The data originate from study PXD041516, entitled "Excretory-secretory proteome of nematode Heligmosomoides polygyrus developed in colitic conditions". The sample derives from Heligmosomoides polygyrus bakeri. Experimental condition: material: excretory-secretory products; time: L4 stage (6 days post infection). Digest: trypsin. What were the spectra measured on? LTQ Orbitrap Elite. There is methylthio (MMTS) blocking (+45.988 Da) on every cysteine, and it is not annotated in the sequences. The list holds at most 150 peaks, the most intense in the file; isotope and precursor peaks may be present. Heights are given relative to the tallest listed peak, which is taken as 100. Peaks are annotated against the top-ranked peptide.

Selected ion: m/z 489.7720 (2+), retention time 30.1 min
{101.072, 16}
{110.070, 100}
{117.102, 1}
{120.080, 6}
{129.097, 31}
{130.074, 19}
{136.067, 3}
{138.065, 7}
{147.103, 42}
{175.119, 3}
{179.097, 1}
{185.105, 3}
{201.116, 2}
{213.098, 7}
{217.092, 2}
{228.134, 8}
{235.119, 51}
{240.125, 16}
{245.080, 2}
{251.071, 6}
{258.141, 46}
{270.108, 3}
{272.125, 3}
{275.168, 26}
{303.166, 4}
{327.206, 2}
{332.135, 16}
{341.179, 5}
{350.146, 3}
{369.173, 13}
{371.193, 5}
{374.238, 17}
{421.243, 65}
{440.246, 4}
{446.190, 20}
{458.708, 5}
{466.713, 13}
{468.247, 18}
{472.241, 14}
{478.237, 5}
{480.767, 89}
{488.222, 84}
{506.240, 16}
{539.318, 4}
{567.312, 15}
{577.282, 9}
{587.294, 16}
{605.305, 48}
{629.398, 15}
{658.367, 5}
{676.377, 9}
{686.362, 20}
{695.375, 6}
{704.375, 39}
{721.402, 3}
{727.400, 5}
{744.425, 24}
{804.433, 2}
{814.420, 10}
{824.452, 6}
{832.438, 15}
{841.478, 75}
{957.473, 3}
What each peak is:
110.070,immonium H
480.767,prec-H2O(2+)
841.478,y8
421.243,y8(2+)
235.119,b2
605.305,b6
704.375,b7
744.425,y7
686.362,b7-H2O
468.247,int PDGVV
374.238,y3
101.072,immonium Q
506.240,b5
587.294,b6-H2O
332.135,b3-H2O
832.438,b8
629.398,y6
567.312,int PDGVVV
814.420,b8-H2O
676.377,a7
228.134,int VQ
824.452,y8-NH3
727.400,y7-NH3
371.193,int DGVV
350.146,b3
270.108,int PDG
272.125,int DGV
804.433,a8
327.206,int VVQ
Peptide candidates: {"HPDGVVVQK": 0.99}
PTMs: none
Formula: C43H71N13O13
Theoretical neutral mass: 977.5294 Da
Error: +0.0 ppm
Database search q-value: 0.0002
Source protein: SnoaL-like domain-containing protein (HPBE_LOCUS351, A0A183F2I9)
Protein positions: 45-53
Peptide ends: one end was not made by the enzyme
Stretches of unproven order: G4-V5